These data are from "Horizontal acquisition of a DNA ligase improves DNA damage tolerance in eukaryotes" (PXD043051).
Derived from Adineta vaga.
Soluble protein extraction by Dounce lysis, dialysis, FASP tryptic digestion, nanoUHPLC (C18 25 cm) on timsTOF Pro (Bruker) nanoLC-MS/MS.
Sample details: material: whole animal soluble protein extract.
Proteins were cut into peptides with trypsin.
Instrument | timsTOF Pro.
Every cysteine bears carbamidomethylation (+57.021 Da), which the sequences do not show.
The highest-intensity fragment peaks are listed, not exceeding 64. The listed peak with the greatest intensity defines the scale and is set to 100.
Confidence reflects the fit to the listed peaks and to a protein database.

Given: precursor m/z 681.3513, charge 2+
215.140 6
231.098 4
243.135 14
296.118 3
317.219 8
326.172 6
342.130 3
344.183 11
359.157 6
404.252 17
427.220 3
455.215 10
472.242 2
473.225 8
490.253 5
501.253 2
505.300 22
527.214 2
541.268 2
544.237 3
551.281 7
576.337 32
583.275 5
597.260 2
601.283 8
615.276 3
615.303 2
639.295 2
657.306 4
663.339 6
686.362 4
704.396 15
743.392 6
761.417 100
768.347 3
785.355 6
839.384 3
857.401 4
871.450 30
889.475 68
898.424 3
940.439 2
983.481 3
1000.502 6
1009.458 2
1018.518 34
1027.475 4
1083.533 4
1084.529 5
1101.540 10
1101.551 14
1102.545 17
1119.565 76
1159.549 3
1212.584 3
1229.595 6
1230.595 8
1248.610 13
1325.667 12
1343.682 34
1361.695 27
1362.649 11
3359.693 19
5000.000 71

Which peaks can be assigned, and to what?
215.140 a2, 231.098 int. ET, 243.135 b2, 317.219 y3, 326.172 b3-18, 344.183 b3, 359.157 int. TEQ, 404.252 y4, 455.215 b4-18, 473.225 b4, 501.253 y10-17^2, 505.300 y5, 551.281 y11-18^2, 576.337 y6, 583.275 b5-18, 601.283 b5, 704.396 y7, 761.417 y8, 768.347 b7-18, 839.384 b8-18, 857.401 b8, 889.475 y9, 940.439 b9-18, 1000.502 y10-18, 1018.518 y10, 1027.475 b10-18, 1101.551 y11-18, 1102.545 y11-17, 1119.565 y11, 1230.595 y12-18, 1248.610 y12, 1361.695 parent

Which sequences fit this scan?
- LETEQGQATSLGK | high

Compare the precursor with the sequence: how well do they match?
Calc. m/z 681.3490, error +3.4 ppm.